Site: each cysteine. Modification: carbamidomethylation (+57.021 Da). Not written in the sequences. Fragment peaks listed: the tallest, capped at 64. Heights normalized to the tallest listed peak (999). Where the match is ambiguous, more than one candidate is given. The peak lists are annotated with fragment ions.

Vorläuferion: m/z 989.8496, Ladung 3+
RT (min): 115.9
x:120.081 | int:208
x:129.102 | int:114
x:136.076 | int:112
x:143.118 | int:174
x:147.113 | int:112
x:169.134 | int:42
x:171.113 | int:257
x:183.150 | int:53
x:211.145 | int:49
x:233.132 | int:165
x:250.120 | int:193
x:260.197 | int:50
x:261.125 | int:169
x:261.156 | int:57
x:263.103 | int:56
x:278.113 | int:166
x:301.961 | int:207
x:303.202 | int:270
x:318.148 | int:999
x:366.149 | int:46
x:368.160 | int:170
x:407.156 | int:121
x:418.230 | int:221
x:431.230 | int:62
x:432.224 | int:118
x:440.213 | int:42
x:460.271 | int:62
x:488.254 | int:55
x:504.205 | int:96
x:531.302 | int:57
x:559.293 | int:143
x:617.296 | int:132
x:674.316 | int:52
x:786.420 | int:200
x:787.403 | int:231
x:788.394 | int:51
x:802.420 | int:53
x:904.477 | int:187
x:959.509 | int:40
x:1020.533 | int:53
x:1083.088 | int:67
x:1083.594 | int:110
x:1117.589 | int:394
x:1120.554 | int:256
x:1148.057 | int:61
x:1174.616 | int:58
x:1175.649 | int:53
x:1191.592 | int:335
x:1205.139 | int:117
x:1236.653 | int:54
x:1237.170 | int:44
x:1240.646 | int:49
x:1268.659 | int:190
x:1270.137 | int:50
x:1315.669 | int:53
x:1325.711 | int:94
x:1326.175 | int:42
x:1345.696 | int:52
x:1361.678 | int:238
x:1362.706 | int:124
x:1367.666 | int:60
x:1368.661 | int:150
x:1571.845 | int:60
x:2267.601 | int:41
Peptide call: unassigned

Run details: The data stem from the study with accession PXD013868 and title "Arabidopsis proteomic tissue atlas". Source species: Arabidopsis thaliana. Tissues homogenized, trypsin digested; full proteome fractionated by hydrophilic strong anion exchange (24 fractions), phosphopeptides IMAC-enriched and basic RP fractionated; native SEC (Superose 6, 80 fractions); DDA on Q Exactive HF. The sample: strain: Columbia-0; genotype: wild type. Proteins were cut into peptides with trypsin. Acquisition details: instrument Q Exactive HF, fragmentation HCD.